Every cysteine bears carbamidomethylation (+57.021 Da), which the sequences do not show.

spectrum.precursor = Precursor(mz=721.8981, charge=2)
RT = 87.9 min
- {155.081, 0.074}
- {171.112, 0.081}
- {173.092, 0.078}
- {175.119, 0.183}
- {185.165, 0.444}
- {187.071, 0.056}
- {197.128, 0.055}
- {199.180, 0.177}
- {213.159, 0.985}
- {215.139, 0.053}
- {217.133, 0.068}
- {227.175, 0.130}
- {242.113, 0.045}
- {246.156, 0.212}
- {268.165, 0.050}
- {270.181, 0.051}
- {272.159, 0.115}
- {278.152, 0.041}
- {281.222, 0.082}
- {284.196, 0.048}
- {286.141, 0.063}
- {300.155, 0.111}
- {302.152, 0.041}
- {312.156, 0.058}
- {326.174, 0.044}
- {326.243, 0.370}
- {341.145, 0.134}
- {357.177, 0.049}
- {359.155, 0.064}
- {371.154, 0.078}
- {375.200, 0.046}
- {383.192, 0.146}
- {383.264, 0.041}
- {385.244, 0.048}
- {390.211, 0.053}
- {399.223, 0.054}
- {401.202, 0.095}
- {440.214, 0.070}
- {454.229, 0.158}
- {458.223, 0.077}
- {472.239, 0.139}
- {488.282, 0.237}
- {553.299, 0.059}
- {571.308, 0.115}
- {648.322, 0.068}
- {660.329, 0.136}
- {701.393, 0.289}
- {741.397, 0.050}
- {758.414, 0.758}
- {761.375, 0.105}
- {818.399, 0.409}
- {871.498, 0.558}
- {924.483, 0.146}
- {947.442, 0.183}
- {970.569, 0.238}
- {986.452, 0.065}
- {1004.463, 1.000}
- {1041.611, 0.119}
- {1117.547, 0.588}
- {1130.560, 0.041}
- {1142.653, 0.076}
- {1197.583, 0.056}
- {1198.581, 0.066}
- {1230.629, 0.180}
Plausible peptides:
1. VLILGEGTGDIEAR [99%]
PTMs: none; Elemental formula: C62H107N17O22; Matched intensity: 54%; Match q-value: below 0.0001; Source protein: Nif-specific regulatory protein (ntrX, Q5LRP0); Location: 364-377; Taxon: Ruegeria pomeroyi; Precursor neutral mass: 1441.782 Da; Order not fixed by the main ion series: V1-L2, G9-D10
Peaks accounted for: 171.112 [int(LG)]; 175.119 [y(1)]; 185.165 [a(2)]; 199.180 [int(LI-CO)]; 213.159 [b(2)]; 227.175 [int(LI)]; 246.156 [y(2)]; 284.196 [int(ILG)]; 286.141 [int(GDI)]; 326.243 [b(3)]; 357.177 [int(LGEG)]; 375.200 [y(3)]; 488.282 [y(4)]; 660.329 [y(6)]; 761.375 [y(7)]; 818.399 [y(8)]; 947.442 [y(9)]; 986.452 [y(10)-H2O]; 1004.463 [y(10)]; 1117.547 [y(11)]; 1230.629 [y(12)]
Another precursor seems to contribute: ADITAVIGPTISQR/2 at m/z 721.40, with 187.071 [b(2)]; 300.155 [b(3)]; 390.211 [y(3)]; 401.202 [b(4)]; 472.239 [b(5)]; 571.308 [b(6)]; 701.393 [y(6)]; 758.414 [y(7)]; 871.498 [y(8)]; 970.569 [y(9)]; 1142.653 [y(11)]

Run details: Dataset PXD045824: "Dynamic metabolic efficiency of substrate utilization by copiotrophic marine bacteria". The study's record names Alteromonas macleodii and Ruegeria pomeroyi DSS-3. Conditions of this sample: strain: DSS-3; material: cells; medium: acetate. Protease for the digest: trypsin. Spectra were acquired on Orbitrap Fusion.